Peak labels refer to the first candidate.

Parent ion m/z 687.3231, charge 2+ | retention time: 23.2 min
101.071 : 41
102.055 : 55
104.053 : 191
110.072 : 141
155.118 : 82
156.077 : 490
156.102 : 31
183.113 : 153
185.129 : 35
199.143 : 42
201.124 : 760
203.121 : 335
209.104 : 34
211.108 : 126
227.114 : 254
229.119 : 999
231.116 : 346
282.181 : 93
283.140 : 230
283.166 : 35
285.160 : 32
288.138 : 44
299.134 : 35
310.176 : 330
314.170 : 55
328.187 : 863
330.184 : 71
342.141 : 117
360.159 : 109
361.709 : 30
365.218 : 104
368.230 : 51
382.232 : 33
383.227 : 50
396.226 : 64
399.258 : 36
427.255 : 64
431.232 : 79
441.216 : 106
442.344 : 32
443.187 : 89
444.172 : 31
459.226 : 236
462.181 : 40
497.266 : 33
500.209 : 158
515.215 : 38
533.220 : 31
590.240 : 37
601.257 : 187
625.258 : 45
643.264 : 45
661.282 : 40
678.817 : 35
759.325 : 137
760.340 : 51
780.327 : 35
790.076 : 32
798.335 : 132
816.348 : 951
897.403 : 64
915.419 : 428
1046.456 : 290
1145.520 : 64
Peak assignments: 229.12 (b2+) | 816.35 (y9+) | 328.19 (b3+) | 201.12 (a2+) | 156.08 (y1+) | 915.42 (y10+) | 231.12 (int. VM) | 203.12 (int. VM-CO) | 310.18 (b3-H2O+) | 1046.46 (y11+) | 227.11 (y2+) | 459.23 (b4+) | 104.05 (immonium M) | 601.26 (y6+) | 500.21 (y5+) | 110.07 (immonium H) | 759.33 (y8+) | 798.34 (y9-H2O+) | 211.11 (b2-H2O+) | 342.14 (y3+) | 441.22 (b4-H2O+) | 443.19 (y4+) | 431.23 (a4+) | 330.18 (int. VVM) | 1145.52 (y12+) | 897.40 (y10-H2O+) | 102.06 (a1+) | 288.14 (int. MVG) | 199.14 (int. VV) | 678.82 (parent-NH3++) | 209.10 (y2-H2O+)
Interpretation: EVVMVGASTGTDAH
Confidence: firm, 99%
Also possible: n/a
Mods: none
Precursor mass error: +1.7 ppm
Bond coverage: 11 of 13
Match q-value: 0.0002
Termini: one end was not made by the enzyme
Residues whose order the peaks leave open: E1-V2, A7-S8

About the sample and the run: Digestion protease: trypsin. The measurements used Q Exactive HF as the mass spectrometer and HCD for fragmentation.